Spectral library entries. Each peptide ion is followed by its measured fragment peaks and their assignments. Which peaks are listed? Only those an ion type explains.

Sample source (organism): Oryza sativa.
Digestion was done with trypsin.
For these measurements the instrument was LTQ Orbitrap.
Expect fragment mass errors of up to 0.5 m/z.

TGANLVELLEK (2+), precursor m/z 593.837
• 230.1 <5> <b3>
• 276.2 <9> <y2>
• 326.3 <3> <b4-H2O>
• 327.2 <4> <b4-NH3>
• 344.2 <5> <b4>
• 440.1 <20> <b5-NH3>
• 457.2 <16> <b5>
• 502.5 <11> <y4>
• 538.3 <6> <b6-H2O>
• 539.2 <13> <b6-NH3>
• 540.2 <4> <b6-NH3 iso1>
• 556.3 <11> <b6>
• 557.4 <4> <b6 iso1>
• 584.8 <15> <precursor-H2O(2+)>
• 631.3 <26> <y5>
• 632.4 <5> <y5 iso1>
• 667.4 <5> <b7-H2O>
• 685.4 <3> <b7>
• 730.4 <100> <y6>
• 731.4 <12> <y6 iso1>
• 781.5 <7> <b8-NH3>
• 798.5 <5> <b8>
• 843.5 <12> <y7>
• 844.4 <3> <y7 iso1>
• 957.5 <32> <y8>
• 1028.4 <13> <y9>
Estimated confidence: 0.99

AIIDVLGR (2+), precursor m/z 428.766
• 157.1 <12> <a2 or y1-H2O>
• 175.2 <1> <y1>
• 185.0 <22> <b2>
• 232.2 <15> <y2>
• 298.1 <5> <b3>
• 336.8 <11> <y6(2+)>
• 345.3 <21> <y3>
• 413.2 <3> <b4>
• 444.4 <8> <y4>
• 512.1 <13> <b5>
• 559.4 <40> <y5>
• 625.2 <14> <b6>
• 672.5 <100> <y6>
Estimated confidence: 0.99